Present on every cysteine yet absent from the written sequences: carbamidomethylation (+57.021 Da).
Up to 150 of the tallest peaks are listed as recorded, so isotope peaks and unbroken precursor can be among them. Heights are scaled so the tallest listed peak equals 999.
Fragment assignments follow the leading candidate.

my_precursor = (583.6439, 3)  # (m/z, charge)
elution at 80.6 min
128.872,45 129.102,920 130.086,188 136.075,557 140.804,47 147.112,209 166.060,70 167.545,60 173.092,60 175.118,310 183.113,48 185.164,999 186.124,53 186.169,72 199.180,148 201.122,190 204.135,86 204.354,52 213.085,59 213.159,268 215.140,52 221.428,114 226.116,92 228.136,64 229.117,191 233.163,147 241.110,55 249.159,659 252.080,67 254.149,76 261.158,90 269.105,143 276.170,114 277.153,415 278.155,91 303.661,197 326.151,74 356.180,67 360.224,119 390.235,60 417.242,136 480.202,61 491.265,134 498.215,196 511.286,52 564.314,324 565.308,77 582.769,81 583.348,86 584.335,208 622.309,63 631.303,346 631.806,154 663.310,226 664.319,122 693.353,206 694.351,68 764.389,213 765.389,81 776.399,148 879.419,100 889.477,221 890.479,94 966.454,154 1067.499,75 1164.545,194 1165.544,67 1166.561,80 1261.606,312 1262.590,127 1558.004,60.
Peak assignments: {"175.118": "y1", "417.242": "y3", "564.314": "y4", "693.353": "y5", "764.389": "y6", "879.419": "y7", "966.454": "y8", "1067.499": "y9", "1164.545": "y10", "1261.606": "y11", "631.303": "y11++", "213.159": "b2", "360.224": "b3", "185.164": "a2", "498.215": "int(PPTSD)", "186.169": "a2 13C", "631.806": "y11++ 13C", "694.351": "y5 13C", "765.389": "y6 13C", "1165.544": "y10 13C"}
Ranked matches:
  VLFKPPTSDAEFLER, probability 99%
PTMs: none
Monoisotopic mass: 1747.9145 Da
Precursor mass error: -2.6 ppm
Bonds covered: 12 of 14
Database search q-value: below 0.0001
From protein: Paraneoplastic antigen Ma1 (PNMA1, Q8ND90)
Residues: 90-104
Stretches of unproven order: V1-L2, L13-E14

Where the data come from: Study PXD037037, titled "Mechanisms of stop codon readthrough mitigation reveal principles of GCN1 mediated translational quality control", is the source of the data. The study covers Caenorhabditis elegans and Homo sapiens. Proteolysis was carried out with trypsin. The measurements used Q Exactive HF as the mass spectrometer and HCD for fragmentation.